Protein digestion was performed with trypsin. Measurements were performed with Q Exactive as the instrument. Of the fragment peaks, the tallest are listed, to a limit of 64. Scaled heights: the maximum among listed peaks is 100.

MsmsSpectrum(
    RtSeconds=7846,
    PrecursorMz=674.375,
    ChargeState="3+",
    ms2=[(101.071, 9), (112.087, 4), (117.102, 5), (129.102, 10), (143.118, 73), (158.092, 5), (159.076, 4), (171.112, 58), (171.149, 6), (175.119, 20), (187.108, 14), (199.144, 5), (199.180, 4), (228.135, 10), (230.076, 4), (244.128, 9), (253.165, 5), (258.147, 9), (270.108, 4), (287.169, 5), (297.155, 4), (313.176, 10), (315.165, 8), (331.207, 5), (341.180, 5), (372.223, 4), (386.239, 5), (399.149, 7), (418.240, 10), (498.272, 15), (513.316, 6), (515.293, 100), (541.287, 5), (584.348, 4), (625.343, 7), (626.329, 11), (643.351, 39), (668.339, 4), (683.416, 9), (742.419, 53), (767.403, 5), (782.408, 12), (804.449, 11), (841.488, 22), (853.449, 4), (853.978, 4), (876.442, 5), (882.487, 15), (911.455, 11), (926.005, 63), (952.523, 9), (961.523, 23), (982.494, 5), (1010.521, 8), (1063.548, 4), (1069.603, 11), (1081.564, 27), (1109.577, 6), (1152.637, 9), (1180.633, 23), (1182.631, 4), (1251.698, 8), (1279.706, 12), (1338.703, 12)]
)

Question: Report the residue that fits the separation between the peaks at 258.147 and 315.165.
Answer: The gap comes to 57.018. The residue that fits is glycine (G), residue mass 57.021.

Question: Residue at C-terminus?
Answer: Arginine (R).

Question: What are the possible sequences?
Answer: VASGVLRPGDEVVVQPSGVR
Chance of being right: 99%

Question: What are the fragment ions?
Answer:
| m/z | ion |
|---|---|
| 101.071 | imm(Q) |
| 112.087 | imm(R-NH3) |
| 143.118 | a2 |
| 158.092 | y1-NH3 |
| 159.076 | internal-AS |
| 171.112 | b2 |
| 171.149 | internal-VV-CO |
| 175.119 | y1 |
| 199.144 | internal-VV |
| 228.135 | internal-VQ |
| 244.128 | internal-SGV |
| 258.147 | b3 |
| 270.108 | internal-PGD |
| 287.169 | a4 |
| 297.155 | b4-H2O |
| 313.176 | y6-H2O 2+ |
| 315.165 | b4 |
| 331.207 | y3 |
| 341.180 | internal-PSGV |
| 399.149 | internal-PGDE |
| 418.240 | y4 |
| 498.272 | y5-NH3 |
| 515.293 | y5 |
| 541.287 | b11 2+ |
| 625.343 | y6-H2O |
| 626.329 | y6-NH3 |
| 643.351 | y6 |
| 683.416 | b7 |
| 742.419 | y7 |
| 804.449 | y15 2+ |
| 841.488 | y8 |
| 853.978 | y16 2+ |
| 882.487 | y17 2+ |
| 926.005 | y18 2+ |
| 952.523 | b10 |
| 961.523 | y19 2+ |
| 1063.548 | b11-H2O |
| 1069.603 | y10 |
| 1081.564 | b11 |
| 1152.637 | a12 |
| 1180.633 | b12 |
| 1251.698 | a13 |
| 1279.706 | b13 |
| 1338.703 | y13 |

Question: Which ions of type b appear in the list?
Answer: b2, b3, b4, b7, b10, b11, b12 and b13.